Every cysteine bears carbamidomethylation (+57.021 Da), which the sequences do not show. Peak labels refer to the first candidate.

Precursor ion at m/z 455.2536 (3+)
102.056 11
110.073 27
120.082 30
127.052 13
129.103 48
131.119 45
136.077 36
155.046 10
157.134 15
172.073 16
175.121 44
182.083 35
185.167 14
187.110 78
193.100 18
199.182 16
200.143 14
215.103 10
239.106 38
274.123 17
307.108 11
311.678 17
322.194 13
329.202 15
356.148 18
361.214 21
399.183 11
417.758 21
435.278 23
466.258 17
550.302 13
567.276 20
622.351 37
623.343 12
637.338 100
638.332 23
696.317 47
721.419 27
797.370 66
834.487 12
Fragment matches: y1 +R 175.12; y3 +GP 329.20; y4 +H 466.26; y6 +GV 622.35; y6++ 311.68; y7 +V 721.42; y7++ 361.21; y8++ +L 417.76; b2 +GN 172.07; b2-NH3 155.05; imm(H) 110.07
Top candidate: GNNMLLVGVHGPR
Probability correct: 0.99
Also possible: none
Chemical formula: C58H98N20O16S; Calculated monoisotopic mass: 1362.7190 Da; Share of listed intensity explained: 24%; Cleavages seen: 7 of 12; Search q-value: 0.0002; Source protein: Filamin-A (FLNA, P21333); Position in protein: 2586-2598; Taxon: Homo sapiens; Specificity: one end was not made by the enzyme; Stretches of unproven order: G1-N2, N3-L5, G8-V9, G11-P12

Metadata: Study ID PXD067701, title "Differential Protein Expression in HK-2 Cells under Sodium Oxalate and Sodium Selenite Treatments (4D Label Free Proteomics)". Material from Homo sapiens was analysed. The sample: strain: HK-2; material: cells. The enzyme used for digestion was trypsin. Spectra were acquired by HCD fragmentation; the instrument was Q Exactive.